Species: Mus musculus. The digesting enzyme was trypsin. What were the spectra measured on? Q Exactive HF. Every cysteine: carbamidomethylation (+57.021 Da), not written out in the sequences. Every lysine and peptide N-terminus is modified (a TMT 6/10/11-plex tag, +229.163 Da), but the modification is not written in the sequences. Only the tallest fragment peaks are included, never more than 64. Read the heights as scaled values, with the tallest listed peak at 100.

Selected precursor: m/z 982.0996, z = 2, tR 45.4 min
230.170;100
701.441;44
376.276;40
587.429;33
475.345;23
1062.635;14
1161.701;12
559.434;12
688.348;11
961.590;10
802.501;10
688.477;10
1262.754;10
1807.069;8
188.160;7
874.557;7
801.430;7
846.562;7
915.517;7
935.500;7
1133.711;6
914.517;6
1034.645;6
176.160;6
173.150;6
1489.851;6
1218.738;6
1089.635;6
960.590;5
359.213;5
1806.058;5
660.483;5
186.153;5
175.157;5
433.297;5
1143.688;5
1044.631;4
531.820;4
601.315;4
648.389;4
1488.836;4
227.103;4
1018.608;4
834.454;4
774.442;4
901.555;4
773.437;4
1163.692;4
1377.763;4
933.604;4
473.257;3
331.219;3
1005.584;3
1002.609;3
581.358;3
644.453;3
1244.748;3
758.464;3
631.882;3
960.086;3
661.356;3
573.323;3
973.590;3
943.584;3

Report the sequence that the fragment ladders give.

Precursor at m/z 982.0996 and 2+, hence neutral mass 1962.185 Da.

With water plus a proton (19.018) as the starting point, the y ladder from the C-terminus reads:
y1 376.276: +357.258 = K(+229.16)
y2 475.345: +99.069 = V
y4 701.441: +226.096 = a mass that would fit E + P
y6 901.555: +200.114 = a mass that would fit L/I + S, or T + V
y7 1002.609: +101.054 = T
y8 1089.635: +87.026 = S
Intact peptide (MH+) less the final y ion: 873.56 = an open gap

b series read N-terminus first; origin at a proton (1.007):
b1 587.429: +586.422 = K(+229.16) with the terminal +229.16
b2 688.477: +101.048 = T
b3 874.557: +186.080 = W
b4 961.590: +87.033 = S
b5 1062.635: +101.045 = T
b6 1161.701: +99.066 = V
b7 1262.754: +101.053 = T
b9 1488.836: +226.082 = a mass that would fit E + P
The last b ion falls 456.35 short of MH+ minus water, which corresponds to a mass that would fit K(+229.16) + V

Sequence with mass gaps: KTWSTVT(226.082 Da)VK.

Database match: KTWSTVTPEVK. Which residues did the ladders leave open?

The gap of 226.082 is PE, calculated 226.095.
Total: 1962.176 Da calculated, 1962.185 Da from the precursor.

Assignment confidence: 99%
What each peak is: 227.103 [internal-PE], 230.170 [cleaved tag], 376.276 [y1+], 475.345 [y2+], 531.820 [b5++], 559.434 [a1+], 581.358 [b6++], 587.429 [b1+], 631.882 [b7++], 660.483 [a2+], 688.477 [b2+], 701.441 [y4+], 846.562 [a3+], 874.557 [b3+], 901.555 [y6+], 943.584 [b4-H2O+], 961.590 [b4+], 973.590 [prec-NH3++], 1002.609 [y7+], 1034.645 [a5+], 1044.631 [b5-H2O+], 1062.635 [b5+], 1089.635 [y8+], 1133.711 [a6+], 1143.688 [b6-H2O+], 1161.701 [b6+], 1244.748 [b7-H2O+], 1262.754 [b7+], 1488.836 [b9+], 1489.851 [b9+ M+1]